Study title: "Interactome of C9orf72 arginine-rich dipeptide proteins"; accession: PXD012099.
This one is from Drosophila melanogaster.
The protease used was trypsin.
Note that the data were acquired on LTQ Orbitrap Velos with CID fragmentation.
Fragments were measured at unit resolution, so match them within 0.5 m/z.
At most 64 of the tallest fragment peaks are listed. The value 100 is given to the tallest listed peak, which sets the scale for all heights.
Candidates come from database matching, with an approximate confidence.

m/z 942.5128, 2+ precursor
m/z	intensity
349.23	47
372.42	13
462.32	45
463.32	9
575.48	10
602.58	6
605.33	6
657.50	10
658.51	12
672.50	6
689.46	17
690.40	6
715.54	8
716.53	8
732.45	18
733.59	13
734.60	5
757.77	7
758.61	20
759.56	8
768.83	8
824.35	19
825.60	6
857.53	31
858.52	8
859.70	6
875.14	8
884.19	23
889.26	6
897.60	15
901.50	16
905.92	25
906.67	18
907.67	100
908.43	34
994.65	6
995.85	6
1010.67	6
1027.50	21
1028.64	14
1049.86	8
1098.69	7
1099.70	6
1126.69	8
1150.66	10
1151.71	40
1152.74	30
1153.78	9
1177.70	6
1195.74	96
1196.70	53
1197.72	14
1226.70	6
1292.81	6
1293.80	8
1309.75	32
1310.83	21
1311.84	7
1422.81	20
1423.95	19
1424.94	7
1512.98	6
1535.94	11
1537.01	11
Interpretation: [Carbamidomethyl]-YQILNPAGIVGVDDPKK
P(correct): 0.65
Competing matches: none found
What each peak is: 372.42 is y3; 602.58 is y5; 1195.74 is y12; 1309.75 is y13; 1422.81 is y14; 1535.94 is y15; 349.23 is b2; 462.32 is b3; 575.48 is b4; 689.46 is b5; 1126.69 is b10; 1512.98 is b14; 1177.70 is y12-H2O; 1292.81 is y13-NH3; 672.50 is b5-NH3; 897.60 is b8-NH3; 758.61 is y7 or a6; 857.53 is y8 or b7; 1027.50 is y10 or b9; 463.32 is b3 isotope; 690.40 is b5 isotope; 1196.70 is y12 isotope; 1310.83 is y13 isotope; 1423.95 is y14 isotope; 1537.01 is y15 isotope